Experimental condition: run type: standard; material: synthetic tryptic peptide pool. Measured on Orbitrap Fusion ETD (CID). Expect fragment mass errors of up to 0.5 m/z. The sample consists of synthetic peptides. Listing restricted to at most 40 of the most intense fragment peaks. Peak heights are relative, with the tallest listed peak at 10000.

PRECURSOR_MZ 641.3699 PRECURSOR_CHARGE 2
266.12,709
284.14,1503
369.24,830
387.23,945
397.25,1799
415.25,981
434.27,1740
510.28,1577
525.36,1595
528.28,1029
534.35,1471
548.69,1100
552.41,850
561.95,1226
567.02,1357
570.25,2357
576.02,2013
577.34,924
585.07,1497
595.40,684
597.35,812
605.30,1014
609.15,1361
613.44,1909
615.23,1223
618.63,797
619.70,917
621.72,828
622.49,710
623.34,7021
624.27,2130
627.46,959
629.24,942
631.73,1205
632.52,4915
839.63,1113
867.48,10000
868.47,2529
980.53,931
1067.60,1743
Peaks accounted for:
| m/z | ion |
|---|---|
| 552.41 | y5 |
| 867.48 | y8 +PAM(+15.99) |
| 1067.60 | y10 +SL |
| 585.07 | y11^2 +T |
| 387.23 | a4 |
| 284.14 | b3-18 or y3-18 |
| 397.25 | b4-18 or y4-18 |
| 415.25 | y4 or b4 |
| 434.27 | y8^2 or b8^2 |
| 534.35 | y5-18 or y10^2 |
| 576.02 | b11^2 or y11-18^2 |
| 980.53 | y9 or b9 |
| 632.52 | parent-18^2 |
| 868.47 | y8 13C |
Potential peptides:
- ITSLPAM(+15.99)HLGLL: 90%
Modified residues: oxidation on M7 | Elemental formula: C58H100N14O16S | Theoretical neutral mass: 1280.7162 Da | Mass error: +7.0 ppm | Explained intensity: 48% | Cleavages seen: 4 of 11